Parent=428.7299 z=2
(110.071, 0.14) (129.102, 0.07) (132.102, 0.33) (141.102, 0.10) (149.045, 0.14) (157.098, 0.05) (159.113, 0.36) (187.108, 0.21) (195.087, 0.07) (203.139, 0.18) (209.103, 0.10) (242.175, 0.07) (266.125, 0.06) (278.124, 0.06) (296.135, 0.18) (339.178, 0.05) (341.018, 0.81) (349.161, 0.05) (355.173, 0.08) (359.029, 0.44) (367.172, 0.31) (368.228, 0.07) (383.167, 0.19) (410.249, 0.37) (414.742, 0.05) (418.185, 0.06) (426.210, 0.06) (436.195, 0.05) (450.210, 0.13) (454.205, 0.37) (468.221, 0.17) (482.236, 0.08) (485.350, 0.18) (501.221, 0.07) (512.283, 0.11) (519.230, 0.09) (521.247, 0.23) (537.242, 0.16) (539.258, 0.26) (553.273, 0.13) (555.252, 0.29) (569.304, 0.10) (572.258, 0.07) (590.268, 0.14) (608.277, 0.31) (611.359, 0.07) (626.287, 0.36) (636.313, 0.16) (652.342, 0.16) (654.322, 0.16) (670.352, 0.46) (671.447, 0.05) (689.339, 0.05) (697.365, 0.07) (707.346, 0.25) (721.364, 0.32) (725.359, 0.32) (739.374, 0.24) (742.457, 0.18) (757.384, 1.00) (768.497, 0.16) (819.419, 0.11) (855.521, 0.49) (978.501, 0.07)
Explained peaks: 132.102 (y1 +L), 203.139 (y2 +A), 512.283 (y5 +HAT), 569.304 (y6 +G), 670.352 (y7 +T), 757.384 (y8 +S), 187.108 (b2 +VS), 482.236 (b5 +TGH), 553.273 (b6 +A), 654.322 (b7 +T), 725.359 (b8 +A), 652.342 (y7-H2O), 739.374 (y8-H2O), 636.313 (b7-H2O), 707.346 (b8-H2O), 159.113 (a2), 697.365 (a8), 266.125 (internal GHA), 278.124 (internal TGH-H2O), 296.135 (internal TGH), 367.172 (internal TGHA), 383.167 (internal STGH), 110.071 (imm H)
Hits:
1. VSTGHATAL, 99%
Mods: none
Calculated mass: 855.4450 Da
Share of listed intensity explained: 43%
Bonds covered: 8 of 8
Source protein: Mucin-4 (MUC4, Q99102)
Species: Homo sapiens
Measured neutral mass: 855.445 Da
Residues whose order the peaks leave open: none

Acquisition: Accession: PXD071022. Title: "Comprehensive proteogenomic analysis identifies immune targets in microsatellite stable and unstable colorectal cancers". The sample was taken from Homo sapiens. Recorded for this sample: material: primary tumor tissue (colon); clinical group: colorectal adenocarcinoma; extract: HLA class I peptides (W6/32 immunoprecipitation). Peptides analyzed as is, no protease digest. Spectra from Orbitrap Ascend.